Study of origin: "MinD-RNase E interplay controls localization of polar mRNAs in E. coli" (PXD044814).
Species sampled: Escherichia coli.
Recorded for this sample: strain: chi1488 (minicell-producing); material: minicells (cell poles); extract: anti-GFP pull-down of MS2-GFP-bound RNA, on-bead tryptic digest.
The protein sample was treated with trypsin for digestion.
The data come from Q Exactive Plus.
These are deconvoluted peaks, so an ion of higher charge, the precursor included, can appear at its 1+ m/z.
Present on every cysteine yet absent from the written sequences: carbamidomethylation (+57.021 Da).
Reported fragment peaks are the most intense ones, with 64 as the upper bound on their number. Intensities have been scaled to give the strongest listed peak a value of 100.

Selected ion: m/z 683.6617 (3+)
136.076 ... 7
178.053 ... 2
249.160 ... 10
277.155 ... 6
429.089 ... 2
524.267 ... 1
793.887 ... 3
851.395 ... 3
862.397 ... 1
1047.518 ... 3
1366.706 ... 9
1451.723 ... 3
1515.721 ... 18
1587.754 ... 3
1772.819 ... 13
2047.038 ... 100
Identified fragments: [(1047.518, "y9"), (524.267, "y9²⁺"), (1515.721, "y13"), (793.887, "y14²⁺ +A"), (851.395, "y15²⁺ +D"), (1772.819, "y16 +A"), (277.155, "b2 +YL"), (1451.723, "y13-CH4SO"), (249.160, "a2"), (136.076, "immonium Y")]
Best match: YLADAPQQDPEGNKTM(+15.99)VR
Match confidence: fairly confident
Mods: oxidation on M16
Chemical formula: C86H137N25O31S
Matched intensity: 36%